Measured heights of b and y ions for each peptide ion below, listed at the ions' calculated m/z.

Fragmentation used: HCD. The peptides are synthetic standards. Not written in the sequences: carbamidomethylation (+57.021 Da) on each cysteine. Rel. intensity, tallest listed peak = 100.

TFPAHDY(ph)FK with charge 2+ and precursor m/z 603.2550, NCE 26
147.113 2 y1
249.123 8 b2
395.152 5 y5++
430.671 1 y6++
479.197 100 y7++
537.211 2 y3
552.731 6 y8++
652.238 3 y4
789.297 6 y5
860.334 3 y6
957.387 32 y7
1059.397 1 b8

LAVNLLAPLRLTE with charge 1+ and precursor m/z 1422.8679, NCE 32
398.240 53 b4
511.324 100 b5
518.293 33 y4
624.408 36 b6
728.430 93 y6
799.467 43 y7
912.551 33 y8
1061.683 68 b10
1275.815 58 b12

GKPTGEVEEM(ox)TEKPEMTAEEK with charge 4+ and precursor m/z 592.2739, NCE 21
186.124 35 b2
276.155 7 y2
285.648 6 b6++
289.145 4 y5++
335.182 12 b7++
354.665 3 y6++
384.224 3 b4
399.703 20 b8++
405.198 2 y3
431.539 2 y11+++
441.246 2 b5
464.225 17 b9++
467.713 8 y8++
476.235 7 y4
480.551 14 y12+++
523.565 27 y13+++
531.760 9 y9++
537.742 17 b10++
553.591 3 b15+++
566.580 15 y14+++
570.288 33 b6
577.283 14 y5
588.266 100 b11++
596.282 17 y10++
597.271 5 b16+++
599.602 14 y15+++
630.953 2 b17+++
646.806 63 y11++
652.787 3 b12++
661.624 2 y17+++
669.357 25 b7
695.306 1 y18+++
708.323 5 y6
716.835 3 b13++
720.323 54 y12++
727.657 40 y19+++
784.845 48 y13++
798.399 19 b8
829.883 9 b15++
849.366 27 y14++
895.403 4 b16++
898.900 5 y15++
927.442 5 b9
934.419 4 y8

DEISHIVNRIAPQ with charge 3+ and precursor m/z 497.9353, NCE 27
147.076 17 y1
244.129 88 y2
245.077 49 b2
315.166 7 y3
358.161 3 b3
524.307 11 y9++
532.778 13 b9++
567.823 24 y10++
582.252 4 b5
584.352 1 y5
589.320 15 b10++
624.365 54 y11++
624.838 100 b11++
673.365 5 b12++
688.886 3 y12++
695.336 3 b6
698.394 8 y6
797.463 7 y7
910.547 3 y8